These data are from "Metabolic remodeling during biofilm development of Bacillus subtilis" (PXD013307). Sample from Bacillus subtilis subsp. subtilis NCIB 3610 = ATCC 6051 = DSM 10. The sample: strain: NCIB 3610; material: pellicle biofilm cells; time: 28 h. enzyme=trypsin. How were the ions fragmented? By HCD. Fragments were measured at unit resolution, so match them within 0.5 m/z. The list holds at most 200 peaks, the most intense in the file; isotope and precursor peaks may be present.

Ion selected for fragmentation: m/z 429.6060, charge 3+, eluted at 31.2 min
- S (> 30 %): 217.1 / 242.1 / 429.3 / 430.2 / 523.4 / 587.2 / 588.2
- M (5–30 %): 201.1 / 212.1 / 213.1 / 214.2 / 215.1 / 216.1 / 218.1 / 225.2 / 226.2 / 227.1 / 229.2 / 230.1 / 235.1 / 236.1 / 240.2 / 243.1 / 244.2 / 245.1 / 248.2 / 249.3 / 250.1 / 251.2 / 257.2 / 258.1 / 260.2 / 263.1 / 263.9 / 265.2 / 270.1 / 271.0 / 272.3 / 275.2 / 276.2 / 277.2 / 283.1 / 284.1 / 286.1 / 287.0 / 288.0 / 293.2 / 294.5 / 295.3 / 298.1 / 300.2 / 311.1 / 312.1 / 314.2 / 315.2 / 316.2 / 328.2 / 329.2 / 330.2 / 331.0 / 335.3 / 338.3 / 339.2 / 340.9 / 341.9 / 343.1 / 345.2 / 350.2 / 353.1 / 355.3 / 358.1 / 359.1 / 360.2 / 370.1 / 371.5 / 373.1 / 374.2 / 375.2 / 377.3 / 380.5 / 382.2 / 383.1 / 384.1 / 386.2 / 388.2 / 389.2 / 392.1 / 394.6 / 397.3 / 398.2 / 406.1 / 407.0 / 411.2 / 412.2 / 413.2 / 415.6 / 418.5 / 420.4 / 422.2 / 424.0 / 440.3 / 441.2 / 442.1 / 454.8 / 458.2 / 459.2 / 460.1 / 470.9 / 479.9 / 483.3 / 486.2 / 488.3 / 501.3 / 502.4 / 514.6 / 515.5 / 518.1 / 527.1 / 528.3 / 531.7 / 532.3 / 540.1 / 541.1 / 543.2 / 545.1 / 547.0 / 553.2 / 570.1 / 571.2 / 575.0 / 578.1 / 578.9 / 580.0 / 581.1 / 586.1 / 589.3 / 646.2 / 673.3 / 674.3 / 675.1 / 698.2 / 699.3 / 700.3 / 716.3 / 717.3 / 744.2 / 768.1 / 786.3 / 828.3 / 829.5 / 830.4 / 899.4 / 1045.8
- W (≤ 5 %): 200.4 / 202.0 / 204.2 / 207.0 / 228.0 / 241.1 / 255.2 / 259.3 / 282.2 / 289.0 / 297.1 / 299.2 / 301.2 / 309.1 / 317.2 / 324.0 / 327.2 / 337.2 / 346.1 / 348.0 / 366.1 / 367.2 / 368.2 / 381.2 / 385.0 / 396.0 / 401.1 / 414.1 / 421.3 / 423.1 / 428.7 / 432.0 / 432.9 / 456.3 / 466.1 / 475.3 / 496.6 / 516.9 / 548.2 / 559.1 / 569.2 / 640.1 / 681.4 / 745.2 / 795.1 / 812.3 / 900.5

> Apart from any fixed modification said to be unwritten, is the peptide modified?
Modifications to report: none.

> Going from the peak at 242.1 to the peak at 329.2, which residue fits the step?
The residue mass of serine (S) is 87.0, which matches the gap of 87.1.

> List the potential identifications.
IKSELQSLLKK (confidence 99%)

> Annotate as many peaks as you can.
y2 at 275.2, y3 at 388.2, y4 at 501.3, y5 at 588.2, y6 at 716.3, y7 at 829.5, y9 2+ at 523.4, y10 2+ at 587.2, b2 at 242.1, b3 at 329.2, b4 at 458.2, b6 at 699.3, b3-H2O at 311.1, y3 isotope at 389.2, b4 isotope at 459.2, y4 isotope at 502.4, y5 isotope at 589.3, b6 isotope at 700.3, y6 isotope at 717.3, y7 isotope at 830.4

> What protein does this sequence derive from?
Chaperone protein HtpG (htpG, P46208), residues 361 to 371.

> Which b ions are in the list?
b2, b3, b4 and b6.

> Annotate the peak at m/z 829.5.
m/z 829.5, ion y7, the last 7 residues (LQSLLKK), charge 1+.